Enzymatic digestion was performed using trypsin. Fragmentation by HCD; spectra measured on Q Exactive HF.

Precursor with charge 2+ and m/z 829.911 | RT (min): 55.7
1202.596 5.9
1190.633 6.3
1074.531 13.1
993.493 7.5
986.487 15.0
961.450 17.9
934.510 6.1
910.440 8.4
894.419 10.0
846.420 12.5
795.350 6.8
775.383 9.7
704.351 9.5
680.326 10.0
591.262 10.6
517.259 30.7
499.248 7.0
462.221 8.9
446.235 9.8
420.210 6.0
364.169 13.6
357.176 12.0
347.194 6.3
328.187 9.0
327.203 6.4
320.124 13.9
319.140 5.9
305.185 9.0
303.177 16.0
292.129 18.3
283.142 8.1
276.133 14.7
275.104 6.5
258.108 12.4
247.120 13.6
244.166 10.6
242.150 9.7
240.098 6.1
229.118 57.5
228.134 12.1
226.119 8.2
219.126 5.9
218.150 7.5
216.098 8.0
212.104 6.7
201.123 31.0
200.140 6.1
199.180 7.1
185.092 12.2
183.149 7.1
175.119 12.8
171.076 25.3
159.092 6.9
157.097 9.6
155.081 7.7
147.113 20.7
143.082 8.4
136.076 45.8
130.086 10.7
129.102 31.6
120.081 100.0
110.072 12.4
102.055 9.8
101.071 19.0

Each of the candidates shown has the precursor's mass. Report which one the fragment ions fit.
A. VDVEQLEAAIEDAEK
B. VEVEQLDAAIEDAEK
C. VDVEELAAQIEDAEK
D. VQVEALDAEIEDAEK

B, which is VEVEQLDAAIEDAEK. The b and y ion matches total 7 for A, 12 for B, 5 for C and 7 for D.

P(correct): 98%
Assigned peaks: Imm-Q 101.071; Imm-E 102.055; y1-H2O 129.102; y1-NH3 130.086; y1 147.113; a2 201.123; b2 229.118; internal DAA 258.108; b3 328.187; y3 347.194; internal VEQ 357.176; y4 462.221; y5 591.262; y6 704.351; y7 775.383; y8 846.420; y9 961.450; y10 1074.531; y11 1202.596